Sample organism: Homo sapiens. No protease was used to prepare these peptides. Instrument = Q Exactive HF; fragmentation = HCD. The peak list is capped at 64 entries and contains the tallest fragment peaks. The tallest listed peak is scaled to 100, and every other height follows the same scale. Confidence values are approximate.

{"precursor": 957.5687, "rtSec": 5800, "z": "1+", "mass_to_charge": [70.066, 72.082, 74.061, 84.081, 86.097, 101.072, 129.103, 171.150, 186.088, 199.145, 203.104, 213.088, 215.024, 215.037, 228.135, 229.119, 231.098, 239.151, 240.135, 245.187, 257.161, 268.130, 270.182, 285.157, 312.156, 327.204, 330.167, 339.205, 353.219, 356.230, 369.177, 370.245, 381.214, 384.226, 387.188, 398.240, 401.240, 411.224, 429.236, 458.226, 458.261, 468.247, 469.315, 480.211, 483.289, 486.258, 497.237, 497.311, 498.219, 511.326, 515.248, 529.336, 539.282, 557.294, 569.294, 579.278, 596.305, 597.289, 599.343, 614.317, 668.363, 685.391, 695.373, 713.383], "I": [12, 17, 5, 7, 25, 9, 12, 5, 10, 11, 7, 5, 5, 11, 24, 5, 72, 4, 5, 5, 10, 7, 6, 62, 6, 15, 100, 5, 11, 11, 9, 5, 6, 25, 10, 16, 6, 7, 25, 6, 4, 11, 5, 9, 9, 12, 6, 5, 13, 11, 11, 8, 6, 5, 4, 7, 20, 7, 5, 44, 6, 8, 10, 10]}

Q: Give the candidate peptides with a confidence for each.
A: TEVVQGVLL (99%)

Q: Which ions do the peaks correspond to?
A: {"y_2 +LL": 245.187, "y_5 +QGV": 529.336, "b_2 +TE": 231.098, "b_3 +V": 330.167, "b_4 +V": 429.236, "b_5 +Q": 557.294, "b_6 +G": 614.317, "b_7 +V": 713.383, "b_4-H2O": 411.224, "b_5-H2O": 539.282, "b_6-H2O": 596.305, "b_6-NH3": 597.289, "b_7-H2O": 695.373, "a_1": 74.061, "a_2": 203.104, "a_4": 401.240, "a_7": 685.391, "int. VV-CO": 171.150, "int. QG": 186.088, "int. VV": 199.145, "int. VQ": 228.135, "int. EV": 229.119, "int. GVL": 270.182, "int. VQG": 285.157, "int. VVQ": 327.204, "int. VVQG": 384.226, "int. QGVL": 398.240, "V immonium": 72.082, "L/I immonium": 86.097, "Q immonium": 101.072}

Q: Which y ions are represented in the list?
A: y2 and y5.